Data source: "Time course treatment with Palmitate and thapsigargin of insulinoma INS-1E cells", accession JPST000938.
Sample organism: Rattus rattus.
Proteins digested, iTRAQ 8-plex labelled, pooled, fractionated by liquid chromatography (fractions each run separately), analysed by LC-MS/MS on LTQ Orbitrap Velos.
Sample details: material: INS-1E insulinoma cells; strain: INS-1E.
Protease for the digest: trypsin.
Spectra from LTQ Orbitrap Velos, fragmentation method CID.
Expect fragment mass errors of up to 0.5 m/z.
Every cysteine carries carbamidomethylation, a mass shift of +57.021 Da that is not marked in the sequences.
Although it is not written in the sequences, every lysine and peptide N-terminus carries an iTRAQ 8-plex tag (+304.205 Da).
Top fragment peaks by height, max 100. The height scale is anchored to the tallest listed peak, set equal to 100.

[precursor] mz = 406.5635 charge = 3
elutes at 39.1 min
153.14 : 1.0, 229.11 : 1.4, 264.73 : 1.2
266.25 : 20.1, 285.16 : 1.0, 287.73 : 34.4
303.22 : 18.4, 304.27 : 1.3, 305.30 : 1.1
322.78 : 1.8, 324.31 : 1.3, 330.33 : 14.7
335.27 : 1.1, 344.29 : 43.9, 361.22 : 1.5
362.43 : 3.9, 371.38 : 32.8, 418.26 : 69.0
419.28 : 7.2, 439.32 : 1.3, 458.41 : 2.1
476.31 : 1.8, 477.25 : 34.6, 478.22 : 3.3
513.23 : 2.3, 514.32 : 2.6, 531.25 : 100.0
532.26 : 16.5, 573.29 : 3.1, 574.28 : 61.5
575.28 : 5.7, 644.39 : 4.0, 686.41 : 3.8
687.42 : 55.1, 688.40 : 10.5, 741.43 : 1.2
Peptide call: GDPLLDQR [0.99]
Chemical formula: C45[13C]7H88N15[15N]O17; Precursor mass error: -2.6 ppm; Bonds covered: 5 of 7; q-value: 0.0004; Precursor neutral mass: 1216.669 Da
Fragment annotation: 266.25 = y4++, 287.73 = b3++, 303.22 = y2+, 344.29 = b4++, 371.38 = y6++, 418.26 = y3+, 419.28 = y3+ iso1, 458.41 = b6++, 477.25 = b2+, 478.22 = b2+ iso1, 514.32 = y4-NH3+, 531.25 = y4+, 532.26 = y4+ iso1, 574.28 = b3+, 575.28 = b3+ iso1, 644.39 = y5+, 687.42 = b4+, 688.40 = b4+ iso1, 741.43 = y6+